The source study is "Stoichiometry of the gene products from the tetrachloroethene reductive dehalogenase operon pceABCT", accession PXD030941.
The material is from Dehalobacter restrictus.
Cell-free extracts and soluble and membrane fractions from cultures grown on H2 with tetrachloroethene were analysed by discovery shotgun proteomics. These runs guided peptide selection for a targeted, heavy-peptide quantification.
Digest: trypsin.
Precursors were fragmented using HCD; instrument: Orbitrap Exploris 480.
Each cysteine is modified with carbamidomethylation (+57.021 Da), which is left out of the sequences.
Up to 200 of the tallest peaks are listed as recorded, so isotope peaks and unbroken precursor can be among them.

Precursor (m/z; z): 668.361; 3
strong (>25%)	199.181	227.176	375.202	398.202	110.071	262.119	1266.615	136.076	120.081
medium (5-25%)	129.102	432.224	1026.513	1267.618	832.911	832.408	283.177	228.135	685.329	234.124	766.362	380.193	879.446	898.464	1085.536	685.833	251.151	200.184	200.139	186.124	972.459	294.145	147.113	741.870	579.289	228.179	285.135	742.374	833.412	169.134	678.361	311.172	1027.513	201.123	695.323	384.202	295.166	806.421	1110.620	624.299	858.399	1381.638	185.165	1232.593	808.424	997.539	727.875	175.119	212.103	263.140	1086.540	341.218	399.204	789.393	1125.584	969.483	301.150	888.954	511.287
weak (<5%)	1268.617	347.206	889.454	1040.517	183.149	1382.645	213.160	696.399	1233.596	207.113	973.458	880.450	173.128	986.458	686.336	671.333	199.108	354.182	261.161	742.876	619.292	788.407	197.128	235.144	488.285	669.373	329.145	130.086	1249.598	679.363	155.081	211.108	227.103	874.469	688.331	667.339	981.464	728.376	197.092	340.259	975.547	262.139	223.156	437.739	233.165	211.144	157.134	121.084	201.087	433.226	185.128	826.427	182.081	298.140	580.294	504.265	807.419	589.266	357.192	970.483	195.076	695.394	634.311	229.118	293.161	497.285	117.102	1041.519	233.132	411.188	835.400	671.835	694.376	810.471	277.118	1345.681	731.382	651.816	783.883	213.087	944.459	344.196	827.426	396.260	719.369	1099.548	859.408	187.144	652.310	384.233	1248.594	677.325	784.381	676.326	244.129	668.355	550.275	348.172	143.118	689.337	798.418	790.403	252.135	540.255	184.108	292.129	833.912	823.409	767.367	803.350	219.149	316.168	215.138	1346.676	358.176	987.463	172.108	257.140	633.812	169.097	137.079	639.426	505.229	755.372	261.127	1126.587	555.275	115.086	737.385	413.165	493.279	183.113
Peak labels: 199.181 a2, 227.176 b2, 375.202 internal-QVF, 398.202 internal-PGKD, 110.071 Imm-H, 1266.615 y10, 136.076 Imm-Y, 120.081 Imm-F, 432.224 y3, 1267.618 y10 isotope, 832.911 y14(2+) isotope, 832.408 y14(2+), 283.177 internal-PGK, 200.184 a2 isotope, 579.289 y4, 228.179 b2 isotope, 833.412 y14(2+) 2nd isotope, 678.361 y5, 384.202 internal-VFH, 295.166 y2, 806.421 y6, 624.299 internal-PGKDPE, 1381.638 y11, 399.204 internal-PGKD isotope, 789.393 y6-17, 969.483 y7, 301.150 internal-GKD, 888.954 y15(2+), 1268.617 y10 2nd isotope, 889.454 y15(2+) isotope, 1040.517 y8, 1382.645 y11 isotope, 1249.598 y10-17, 679.363 y5 isotope, 688.331 internal-PEAYQV, 340.259 b3, 121.084 Imm-F isotope, 433.226 y3 isotope, 182.081 y1, 298.140 internal-PEA, 580.294 y4 isotope, 807.419 y6 isotope, 970.483 y7 isotope, 634.311 y10(2+) isotope, 497.285 internal-VFHL, 1041.519 y8 isotope, 783.883 y13(2+), 396.260 internal-LPGK, 1248.594 y10-18, 784.381 y13(2+) isotope, 668.355 p(3+), 689.337 internal-PEAYQV isotope, 790.403 y6-17 isotope, 833.912 y14(2+) 3rd isotope, 823.409 y14-18(2+), 633.812 y10(2+), 137.079 Imm-Y isotope, 755.372 y12(2+), 555.275 y14(3+), 413.165 internal-DPEA
Candidates:
* LILPGKDPEAYQVFHLY 99%
Modifications: none; Elemental formula: C97H143N21O25; Explained intensity: 50%; Backbone bonds with an ion: 14 of 16; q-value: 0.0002; Species: Dehalobacter restrictus; Order taken from the database: P8-E9